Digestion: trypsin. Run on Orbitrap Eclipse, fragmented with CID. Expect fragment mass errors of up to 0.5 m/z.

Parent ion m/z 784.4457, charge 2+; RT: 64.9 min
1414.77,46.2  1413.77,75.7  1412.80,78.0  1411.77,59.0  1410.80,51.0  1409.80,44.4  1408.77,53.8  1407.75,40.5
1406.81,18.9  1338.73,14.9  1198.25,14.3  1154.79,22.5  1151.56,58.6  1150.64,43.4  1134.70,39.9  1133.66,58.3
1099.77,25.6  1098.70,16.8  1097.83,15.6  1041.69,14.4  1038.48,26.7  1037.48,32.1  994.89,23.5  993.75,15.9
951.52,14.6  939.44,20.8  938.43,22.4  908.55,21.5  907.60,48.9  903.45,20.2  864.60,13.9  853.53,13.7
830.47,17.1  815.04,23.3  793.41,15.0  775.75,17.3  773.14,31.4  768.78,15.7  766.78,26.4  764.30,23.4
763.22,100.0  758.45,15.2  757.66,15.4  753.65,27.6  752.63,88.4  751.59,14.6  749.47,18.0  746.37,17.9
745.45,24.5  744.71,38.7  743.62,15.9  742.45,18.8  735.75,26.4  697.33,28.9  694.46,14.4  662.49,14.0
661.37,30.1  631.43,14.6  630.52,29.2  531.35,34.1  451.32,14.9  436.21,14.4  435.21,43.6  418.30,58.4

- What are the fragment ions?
  b1 = 418.30; y3 = 435.21; y3 M+1 = 436.21; b2 = 531.35; b3 = 630.52; b3 M+1 = 631.43; y5 = 661.37; y5 M+1 = 662.49; prec-H2O²⁺ = 775.75; b5 = 907.60; b5 M+1 = 908.55; y7 = 938.43; y8 = 1037.48; y8 M+1 = 1038.48; b7 = 1133.66; b7 M+1 = 1134.70; y9 = 1150.64

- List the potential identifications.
    [+304.2071]-LLVNYPEPYR (very strong)

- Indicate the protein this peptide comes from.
  Galactocerebrosidase (GALC, P54803), residues 70 to 79.

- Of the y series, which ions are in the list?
  y3, y5, y7, y8 and y9.